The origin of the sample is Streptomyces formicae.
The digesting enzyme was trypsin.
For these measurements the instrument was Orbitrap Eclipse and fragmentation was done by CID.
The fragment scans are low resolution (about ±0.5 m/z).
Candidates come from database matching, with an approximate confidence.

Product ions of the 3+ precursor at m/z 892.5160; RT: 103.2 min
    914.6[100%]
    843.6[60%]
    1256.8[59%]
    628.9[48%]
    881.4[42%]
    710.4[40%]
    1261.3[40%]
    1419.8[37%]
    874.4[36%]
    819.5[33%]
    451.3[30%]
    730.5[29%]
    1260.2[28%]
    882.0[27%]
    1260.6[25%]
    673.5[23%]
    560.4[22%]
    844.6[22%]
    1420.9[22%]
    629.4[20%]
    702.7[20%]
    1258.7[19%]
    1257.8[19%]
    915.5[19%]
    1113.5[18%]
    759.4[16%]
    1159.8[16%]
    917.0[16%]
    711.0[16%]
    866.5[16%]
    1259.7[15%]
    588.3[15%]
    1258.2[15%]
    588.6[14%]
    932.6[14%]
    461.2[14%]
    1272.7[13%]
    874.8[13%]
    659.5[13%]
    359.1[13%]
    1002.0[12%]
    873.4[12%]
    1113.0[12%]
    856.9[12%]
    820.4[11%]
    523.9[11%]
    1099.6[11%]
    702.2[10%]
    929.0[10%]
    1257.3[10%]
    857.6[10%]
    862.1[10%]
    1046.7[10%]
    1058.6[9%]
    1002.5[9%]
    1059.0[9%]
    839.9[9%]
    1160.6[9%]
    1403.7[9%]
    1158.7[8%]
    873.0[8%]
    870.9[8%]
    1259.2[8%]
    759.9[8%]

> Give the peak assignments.
y1 +K(tmtpro) (451.3), y3 +AH (659.5), y4 +C(cam) (819.5), y5 +L (932.6), y6 +N (1046.7), y6++ (523.9), y7 +L (1159.8), y8 +P (1256.8), y8++ (628.9), y9 +F (1403.7), y9++ (702.7), y10++ +N (759.9), y12++ +PF (881.4), y13++ +A (917.0), y15++ +GI (1002.0), y16++ +L (1058.6), b2 +(tmtpro)-GV (461.2), b3 +V (560.4), b4 +L (673.5), b5 +G (730.5), b6 +I (843.6), b7 +A (914.6), b9 +PF (1158.7), b11 +NF (1419.8), b11++ (710.4), b15++ (929.0), b18++ +C(cam)AH (1113.0), y2 or y12+++ (588.3), y4 isotope (820.4), b6 isotope (844.6), b11 isotope (1420.9)

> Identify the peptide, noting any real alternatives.
(tmtpro)-GVVLGIAPFNFPLNLC(cam)AHK(tmtpro) (99%)

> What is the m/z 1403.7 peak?
That peak, m/z 1403.7, is y9: the last 9 residues (FPLNLCAHK), charge 1+.